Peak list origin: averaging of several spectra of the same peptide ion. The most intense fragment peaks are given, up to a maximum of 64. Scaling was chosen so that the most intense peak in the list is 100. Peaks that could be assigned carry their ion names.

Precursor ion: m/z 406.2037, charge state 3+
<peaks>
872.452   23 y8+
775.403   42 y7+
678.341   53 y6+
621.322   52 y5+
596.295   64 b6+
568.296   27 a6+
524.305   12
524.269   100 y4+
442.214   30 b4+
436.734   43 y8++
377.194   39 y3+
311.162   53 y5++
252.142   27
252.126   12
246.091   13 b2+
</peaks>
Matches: {"MNVPPGPFMAR": "99%"}
Molecular formula: C54H85N15O13S2
Calculated monoisotopic mass: 1215.5893 Da
Matched intensity: 91%
Cleavages seen: 7 of 10

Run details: The specimen is from Zea mays. Which fragmentation method? CID.